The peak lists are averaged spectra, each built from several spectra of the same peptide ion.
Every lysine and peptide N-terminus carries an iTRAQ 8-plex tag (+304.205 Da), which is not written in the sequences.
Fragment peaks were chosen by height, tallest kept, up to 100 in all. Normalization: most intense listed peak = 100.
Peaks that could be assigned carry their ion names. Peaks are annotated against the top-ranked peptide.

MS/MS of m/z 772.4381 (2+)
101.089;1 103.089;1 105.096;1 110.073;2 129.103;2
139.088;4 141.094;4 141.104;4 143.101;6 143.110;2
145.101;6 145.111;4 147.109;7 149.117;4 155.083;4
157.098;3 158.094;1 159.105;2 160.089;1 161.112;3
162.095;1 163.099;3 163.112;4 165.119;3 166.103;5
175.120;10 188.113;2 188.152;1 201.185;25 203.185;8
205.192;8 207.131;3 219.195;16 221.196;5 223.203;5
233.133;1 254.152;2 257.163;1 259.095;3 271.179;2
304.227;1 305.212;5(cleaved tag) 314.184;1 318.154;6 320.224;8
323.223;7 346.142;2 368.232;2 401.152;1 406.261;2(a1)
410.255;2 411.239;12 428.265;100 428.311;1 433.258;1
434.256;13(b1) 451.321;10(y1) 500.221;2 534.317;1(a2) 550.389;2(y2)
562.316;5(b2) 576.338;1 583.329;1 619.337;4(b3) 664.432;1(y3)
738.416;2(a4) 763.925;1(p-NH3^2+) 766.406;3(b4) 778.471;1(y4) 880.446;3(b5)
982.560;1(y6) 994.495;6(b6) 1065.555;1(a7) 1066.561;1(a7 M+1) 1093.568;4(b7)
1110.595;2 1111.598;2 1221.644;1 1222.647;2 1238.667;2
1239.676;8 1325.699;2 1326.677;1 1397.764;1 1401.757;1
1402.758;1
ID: EQGFNNVK (confidence 90%)
Modifications: only the fixed ones | Molecular formula: C54[13C]14H110N18[15N]2O20 | Cleavages seen: 7 of 7 | Protein: tRNA sulfurtransferase (thiI, P77718) | Order not shown by the fragments: none

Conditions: organism=Escherichia coli. Fragmentation: HCD.